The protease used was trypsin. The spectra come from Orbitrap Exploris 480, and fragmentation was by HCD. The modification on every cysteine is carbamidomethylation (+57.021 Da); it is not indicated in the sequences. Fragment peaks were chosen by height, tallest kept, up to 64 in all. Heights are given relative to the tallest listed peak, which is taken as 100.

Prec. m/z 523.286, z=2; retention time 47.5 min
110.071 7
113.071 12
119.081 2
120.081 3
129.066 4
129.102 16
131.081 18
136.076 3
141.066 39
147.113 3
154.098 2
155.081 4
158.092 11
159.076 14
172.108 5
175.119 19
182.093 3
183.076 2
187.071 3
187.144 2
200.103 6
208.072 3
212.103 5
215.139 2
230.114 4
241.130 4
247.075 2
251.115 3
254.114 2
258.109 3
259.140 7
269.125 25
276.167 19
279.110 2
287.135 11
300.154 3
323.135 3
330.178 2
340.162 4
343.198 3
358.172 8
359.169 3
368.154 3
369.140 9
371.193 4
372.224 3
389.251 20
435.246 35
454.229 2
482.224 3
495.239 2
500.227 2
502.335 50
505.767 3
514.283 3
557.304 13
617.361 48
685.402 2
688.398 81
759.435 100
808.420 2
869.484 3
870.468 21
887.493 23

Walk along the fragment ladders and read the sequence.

At charge 2+, a precursor m/z of 523.286 gives a neutral mass of 1044.557 Da.

Series: y; read from: C-terminus; start: water plus a proton (19.018):
y1 175.119: +156.101 = R
y2 276.167: +101.048 = T
y3 389.251: +113.084 = L/I
y4 502.335: +113.084 = L/I
y5 617.361: +115.026 = D
y6 688.398: +71.037 = A
y7 759.435: +71.037 = A
y8 887.493: +128.058 = Q
Beyond the last y ion, up to the whole peptide (MH+): 158.07 = a mass that would fit A + S, or G + T

The b ladder begins at 1.007 (a proton) and is read from the N-terminus:
b2 159.076: +158.069 = a mass that would fit A + S, or G + T
b3 287.135: +128.059 = Q
b4 358.172: +71.037 = A

Reading, N- to C-terminus: [158.069 Da]QAADLLTR (unresolved stretches are given as masses). I and L are not distinguished.

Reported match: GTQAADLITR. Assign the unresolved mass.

GT accounts for the 158.069 gap (calc. 158.069).
Its calculated mass is 1044.556 Da, and the precursor gives 1044.557.

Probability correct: 0.99
Peaks accounted for:
ion	m/z
a2	131.081
b2-H2O	141.066
y1-NH3	158.092
b2	159.076
int QA-CO	172.108
y1	175.119
int AD	187.071
int IT-CO	187.144
int QA	200.103
int TQ-H2O	212.103
int IT	215.139
int TQ	230.114
int AAD	258.109
a3	259.140
b3-H2O	269.125
y2	276.167
b3	287.135
int ADL	300.154
a4	330.178
b4-H2O	340.162
b4	358.172
int AADL	371.193
y3-NH3	372.224
y3	389.251
y8-H2O++	435.246
y4	502.335
p-H2O++	514.283
y5	617.361
y6	688.398
y7	759.435
y8-H2O	869.484
y8-NH3	870.468
y8	887.493